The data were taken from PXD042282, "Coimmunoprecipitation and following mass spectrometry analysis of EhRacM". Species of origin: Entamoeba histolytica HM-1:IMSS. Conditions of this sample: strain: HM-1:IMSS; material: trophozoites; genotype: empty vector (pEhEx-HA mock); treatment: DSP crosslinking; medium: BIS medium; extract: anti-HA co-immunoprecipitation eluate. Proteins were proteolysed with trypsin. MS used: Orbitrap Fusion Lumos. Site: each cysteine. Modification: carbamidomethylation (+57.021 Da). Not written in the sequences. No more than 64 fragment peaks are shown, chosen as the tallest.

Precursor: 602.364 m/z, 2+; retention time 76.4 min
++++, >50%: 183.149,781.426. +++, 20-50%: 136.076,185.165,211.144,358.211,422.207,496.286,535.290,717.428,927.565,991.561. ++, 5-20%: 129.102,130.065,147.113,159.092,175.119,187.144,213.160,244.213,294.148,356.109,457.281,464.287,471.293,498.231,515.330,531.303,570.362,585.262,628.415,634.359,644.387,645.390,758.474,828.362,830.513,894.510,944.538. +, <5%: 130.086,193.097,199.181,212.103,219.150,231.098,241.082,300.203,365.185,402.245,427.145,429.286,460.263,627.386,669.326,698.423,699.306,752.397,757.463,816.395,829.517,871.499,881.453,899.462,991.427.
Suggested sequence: LVPIFVLGAM(ox)K
Match probability: 0.99
Molecular formula: C58H98N12O13S | Share of listed intensity explained: 55% | Bonds covered: 9 of 10 | Protein: Protein transport protein Sec24, putative (EHI_048310, A0A8U0WPL7) | Protein's organism: Entamoeba histolytica | Order not fixed by the main ion series: L1-V2
Peak identities:
y7	781.426
a2	185.165
y7-64	717.428
internal PIF	358.211
y5	535.290
y9^2	496.286
y9-64	927.565
y9	991.561
y4	422.207
y6	634.359
y8	894.510
b5	570.362
b2	213.160
internal VPIF	457.281
y5-64	471.293
y9-64^2	464.287
y8-64	830.513
y1-18	129.102
y2	294.148
y1	147.113
y1-17	130.086
y3	365.185
internal PIFVLG	627.386
Probable co-eluting peptide: RPEDSWGYFEM(ox)FVK (3+), giving b4 498.231, b5 585.262, y5 669.326, y6 816.395, b7 828.362, b8 991.427